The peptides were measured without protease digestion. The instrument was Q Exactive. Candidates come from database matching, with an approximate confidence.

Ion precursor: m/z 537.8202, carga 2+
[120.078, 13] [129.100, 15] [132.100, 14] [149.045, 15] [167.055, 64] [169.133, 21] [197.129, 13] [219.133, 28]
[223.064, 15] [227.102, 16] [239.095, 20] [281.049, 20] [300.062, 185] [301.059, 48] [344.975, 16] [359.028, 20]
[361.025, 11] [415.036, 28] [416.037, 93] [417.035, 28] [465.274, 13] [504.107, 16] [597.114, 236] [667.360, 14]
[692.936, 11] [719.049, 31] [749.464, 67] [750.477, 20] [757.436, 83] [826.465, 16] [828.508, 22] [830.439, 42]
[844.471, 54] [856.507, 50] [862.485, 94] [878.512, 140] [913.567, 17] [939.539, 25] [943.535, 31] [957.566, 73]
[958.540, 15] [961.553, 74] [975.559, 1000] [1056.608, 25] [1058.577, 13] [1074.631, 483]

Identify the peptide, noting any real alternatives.
VPEFRKVSI, probability 99%

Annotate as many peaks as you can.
{"132.100": "y1", "169.133": "a2", "197.129": "b2", "219.133": "y2", "227.102": "PE internal", "749.464": "y6", "757.436": "b6", "828.508": "a7", "856.507": "b7", "878.512": "y7", "943.535": "b8", "957.566": "y8-H2O", "958.540": "y8-NH3", "975.559": "y8", "1074.631": "prec"}

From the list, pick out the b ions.
b2, b6, b7 and b8.

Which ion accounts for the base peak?
m/z 975.559 corresponds to y8, i.e. the last 8 residues (PEFRKVSI), charge 1+.

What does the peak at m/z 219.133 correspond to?
The peak at m/z 219.133 is the ion y2, which here means the last 2 residues (SI), charge 1+.